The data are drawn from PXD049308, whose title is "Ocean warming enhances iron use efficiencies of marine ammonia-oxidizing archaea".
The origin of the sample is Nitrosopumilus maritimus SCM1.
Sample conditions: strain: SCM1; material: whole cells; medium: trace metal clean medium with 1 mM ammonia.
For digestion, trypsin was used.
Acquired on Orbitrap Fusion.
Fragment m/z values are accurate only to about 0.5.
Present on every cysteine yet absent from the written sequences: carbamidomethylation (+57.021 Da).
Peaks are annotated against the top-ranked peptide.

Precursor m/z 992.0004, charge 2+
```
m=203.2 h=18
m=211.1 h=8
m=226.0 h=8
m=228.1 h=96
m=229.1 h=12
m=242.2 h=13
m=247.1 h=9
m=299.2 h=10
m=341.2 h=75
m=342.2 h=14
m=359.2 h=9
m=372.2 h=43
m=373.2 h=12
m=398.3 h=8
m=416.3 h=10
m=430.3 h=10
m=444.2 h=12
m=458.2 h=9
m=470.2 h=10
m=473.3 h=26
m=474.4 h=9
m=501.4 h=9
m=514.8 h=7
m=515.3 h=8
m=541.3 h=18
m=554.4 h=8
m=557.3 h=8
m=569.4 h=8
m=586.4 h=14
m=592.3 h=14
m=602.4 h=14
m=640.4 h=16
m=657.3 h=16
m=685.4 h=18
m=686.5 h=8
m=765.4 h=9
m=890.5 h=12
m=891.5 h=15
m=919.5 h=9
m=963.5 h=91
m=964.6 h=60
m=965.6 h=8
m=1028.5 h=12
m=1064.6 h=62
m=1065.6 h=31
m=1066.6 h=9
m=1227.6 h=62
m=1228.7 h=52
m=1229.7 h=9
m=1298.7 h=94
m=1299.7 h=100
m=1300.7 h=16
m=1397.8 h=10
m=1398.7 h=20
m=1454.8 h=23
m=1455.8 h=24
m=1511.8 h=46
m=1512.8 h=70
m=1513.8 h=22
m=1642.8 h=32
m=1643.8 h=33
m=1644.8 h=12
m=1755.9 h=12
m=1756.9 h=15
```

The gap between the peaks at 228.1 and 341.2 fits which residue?
A gap of 113.1 fits leucine or isoleucine (L/I), residue mass 113.1.

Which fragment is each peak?
y3 +PQK	372.2
y4 +T	473.3
y5 +E	602.4
y6 +Y	765.4
y8 +PT	963.5
y9 +T	1064.6
y10 +Y	1227.6
y11 +A	1298.7
y12 +V	1397.8
y13 +G	1454.8
y14 +G	1511.8
y15 +M	1642.8
y16 +L	1755.9
b2 +VQ	228.1
b3 +L	341.2
b6 +MGG	586.4
b7 +V	685.4
b9 +AY	919.5
b2-NH3	211.1
b6-NH3	569.4
a5	501.4
a7	657.3
a9	891.5
y3 M+1	373.2
y4 M+1	474.4
b7 M+1	686.5
y8 M+1	964.6
y9 M+1	1065.6
y10 M+1	1228.7
y13 M+1	1455.8
y15 M+1	1643.8
y16 M+1	1756.9

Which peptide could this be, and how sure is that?
VQLMGGVAYTPTYETPQK, 0.99

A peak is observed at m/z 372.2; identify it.
m/z 372.2, ion y3, the last 3 residues (PQK), charge 1+.

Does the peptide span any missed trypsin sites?
It has none.

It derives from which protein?
PEFG-CTERM sorting domain-containing protein (Nmar_0343, A9A455), residues 144 to 161.